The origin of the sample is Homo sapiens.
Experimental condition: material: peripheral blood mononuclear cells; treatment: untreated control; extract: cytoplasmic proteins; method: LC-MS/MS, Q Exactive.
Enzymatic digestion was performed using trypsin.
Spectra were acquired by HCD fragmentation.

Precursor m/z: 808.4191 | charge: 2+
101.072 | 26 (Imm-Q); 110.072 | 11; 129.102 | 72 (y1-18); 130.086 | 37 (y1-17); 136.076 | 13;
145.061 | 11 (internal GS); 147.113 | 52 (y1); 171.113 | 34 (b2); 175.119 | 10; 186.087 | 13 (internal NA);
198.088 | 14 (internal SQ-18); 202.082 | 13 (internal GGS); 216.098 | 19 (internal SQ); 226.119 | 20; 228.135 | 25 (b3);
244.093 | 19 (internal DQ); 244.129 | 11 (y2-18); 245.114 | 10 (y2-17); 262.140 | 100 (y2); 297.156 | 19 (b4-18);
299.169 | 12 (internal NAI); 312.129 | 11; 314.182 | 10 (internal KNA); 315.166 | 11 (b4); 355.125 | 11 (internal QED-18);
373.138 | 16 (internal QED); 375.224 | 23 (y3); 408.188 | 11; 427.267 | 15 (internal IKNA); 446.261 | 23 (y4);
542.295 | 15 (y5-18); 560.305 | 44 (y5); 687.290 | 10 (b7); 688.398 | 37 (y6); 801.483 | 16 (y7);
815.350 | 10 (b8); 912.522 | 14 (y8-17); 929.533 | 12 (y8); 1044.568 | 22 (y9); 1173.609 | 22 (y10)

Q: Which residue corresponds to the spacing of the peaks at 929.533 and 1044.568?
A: Measured gap 115.035 versus residue mass 115.027: a match to aspartate (D).

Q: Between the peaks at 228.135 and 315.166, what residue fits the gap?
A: The match is serine (S): gap 87.031, residue mass 87.032.

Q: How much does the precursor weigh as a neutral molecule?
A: 1614.824 Da, i.e. (m/z − 1.00728) × 2.

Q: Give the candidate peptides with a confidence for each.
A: LGGSQEDQIKNAIDK, 99%